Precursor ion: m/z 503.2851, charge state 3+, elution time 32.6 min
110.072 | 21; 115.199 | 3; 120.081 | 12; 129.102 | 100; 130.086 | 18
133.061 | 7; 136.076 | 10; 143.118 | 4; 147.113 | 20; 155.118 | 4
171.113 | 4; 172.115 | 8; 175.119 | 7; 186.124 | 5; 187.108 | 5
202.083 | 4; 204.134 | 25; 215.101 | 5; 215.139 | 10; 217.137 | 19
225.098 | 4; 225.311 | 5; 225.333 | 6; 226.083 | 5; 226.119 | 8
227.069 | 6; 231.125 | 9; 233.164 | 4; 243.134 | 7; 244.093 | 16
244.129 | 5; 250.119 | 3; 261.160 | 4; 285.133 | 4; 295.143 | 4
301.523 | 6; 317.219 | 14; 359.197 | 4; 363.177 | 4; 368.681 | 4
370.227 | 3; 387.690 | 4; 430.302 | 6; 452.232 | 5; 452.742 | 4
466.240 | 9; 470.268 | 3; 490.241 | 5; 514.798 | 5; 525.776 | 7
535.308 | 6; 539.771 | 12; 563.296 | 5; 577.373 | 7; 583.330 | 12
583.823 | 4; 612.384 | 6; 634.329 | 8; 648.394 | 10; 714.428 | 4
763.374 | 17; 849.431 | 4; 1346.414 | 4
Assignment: VDKHSNLHFIIGK - 0.99
Modifications: none
Elemental formula: C69H110N20O18
Matched intensity: 50%
From protein: Large ribosomal subunit protein uL1 (rplA, A0ABY6I9X2)
Taxon: Streptomyces peucetius
Observed mass: 1506.833 Da
Explained peaks:
110.072,imm. H
120.081,imm. F
129.102,y1-H2O
130.086,y1-NH3
147.113,y1
186.124,y2-H2O
187.108,a2
204.134,y2
215.101,b2
317.219,y3
430.302,y4
466.240,b8²⁺
514.798,y9²⁺
539.771,b9²⁺
577.373,y5
583.330,y10²⁺
714.428,y6

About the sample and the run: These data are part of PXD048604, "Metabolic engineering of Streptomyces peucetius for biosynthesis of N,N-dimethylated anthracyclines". Taxon: Streptomyces peucetius subsp. caesius. The protease here was trypsin. MS instrument: Q Exactive HF | fragmentation: HCD.